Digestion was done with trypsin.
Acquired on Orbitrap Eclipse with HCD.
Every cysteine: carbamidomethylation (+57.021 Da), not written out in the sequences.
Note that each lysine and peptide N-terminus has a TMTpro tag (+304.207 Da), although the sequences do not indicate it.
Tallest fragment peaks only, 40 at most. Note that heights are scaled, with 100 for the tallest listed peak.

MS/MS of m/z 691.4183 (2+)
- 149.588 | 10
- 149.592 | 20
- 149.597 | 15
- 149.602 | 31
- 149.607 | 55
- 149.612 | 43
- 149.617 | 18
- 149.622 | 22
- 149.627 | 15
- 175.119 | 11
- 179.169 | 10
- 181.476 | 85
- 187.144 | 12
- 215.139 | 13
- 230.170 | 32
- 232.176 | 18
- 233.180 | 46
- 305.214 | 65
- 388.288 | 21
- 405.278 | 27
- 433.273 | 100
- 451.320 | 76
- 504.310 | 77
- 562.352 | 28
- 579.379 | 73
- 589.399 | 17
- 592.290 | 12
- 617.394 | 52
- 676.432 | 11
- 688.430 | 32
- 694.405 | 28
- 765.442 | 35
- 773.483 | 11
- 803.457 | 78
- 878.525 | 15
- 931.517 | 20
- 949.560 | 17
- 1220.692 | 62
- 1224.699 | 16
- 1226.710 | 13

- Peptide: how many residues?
  Number of residues: 7.

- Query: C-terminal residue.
  K, lysine.

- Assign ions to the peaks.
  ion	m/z
y1+ +K	451.320
y2+ +Q	579.379
y3+ +D	694.405
y4+ +A	765.442
y5+ +L	878.525
y6+ +A	949.560
b1+ +Q	433.273
b2+ +A	504.310
b3+ +L	617.394
b4+ +A	688.430
b5+ +D	803.457
b6+ +Q	931.517
y2-NH3+	562.352
a1+	405.278
a3+	589.399
tag ion	305.214

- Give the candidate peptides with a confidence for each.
  1) QALADQK: near certain

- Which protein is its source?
  ATP-dependent RNA helicase DHX8 (DHX8, Q14562, Homo sapiens), residues 1025 to 1031 (other genes whose proteins hold it: 1).

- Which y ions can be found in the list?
  y1, y2, y3, y4, y5 and y6.

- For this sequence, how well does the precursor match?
  The deviation from the calculated m/z of 691.4184 is -0.1 ppm.

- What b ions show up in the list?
  b1, b2, b3, b4, b5 and b6.